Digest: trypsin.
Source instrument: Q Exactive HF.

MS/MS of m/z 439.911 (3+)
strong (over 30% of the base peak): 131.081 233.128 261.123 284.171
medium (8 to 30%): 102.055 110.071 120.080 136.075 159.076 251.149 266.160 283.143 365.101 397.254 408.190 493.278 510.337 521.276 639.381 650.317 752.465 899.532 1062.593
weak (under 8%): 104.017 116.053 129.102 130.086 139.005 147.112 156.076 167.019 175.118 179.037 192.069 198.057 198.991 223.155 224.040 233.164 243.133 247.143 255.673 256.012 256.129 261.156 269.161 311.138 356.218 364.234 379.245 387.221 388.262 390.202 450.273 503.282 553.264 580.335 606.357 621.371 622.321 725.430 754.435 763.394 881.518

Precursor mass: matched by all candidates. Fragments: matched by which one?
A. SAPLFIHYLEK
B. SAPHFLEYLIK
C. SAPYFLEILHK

C fits best. Series b and y, matched ions: 5 for A, 5 for B and 12 for C.

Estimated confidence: 0.99
What each peak is:
131.081 → a2
233.128 → int PY-CO
261.123 → int PY
284.171 → y2
159.076 → b2
110.071 → imm(H)
899.532 → y7
408.190 → int PYF
136.075 → imm(Y)
397.254 → y3
266.160 → y2-H2O
752.465 → y6
639.381 → y5
120.080 → imm(F)
251.149 → int LH
510.337 → y4
283.143 → int YF-CO
1062.593 → y8
650.317 → int PYFLE
102.055 → imm(E)
521.276 → int PYFL
493.278 → int EILH
129.102 → y1-H2O
147.112 → y1
387.221 → y9+++
130.086 → y1-NH3
390.202 → int FLE
503.282 → int FLEI
621.371 → y5-H2O
311.138 → int YF
364.234 → int ILH
243.133 → int LE
223.155 → int LH-CO
356.218 → int LEI
379.245 → y3-H2O
881.518 → y7-H2O
553.264 → int YFLE
255.673 → y4++
450.273 → y7++
256.129 → b3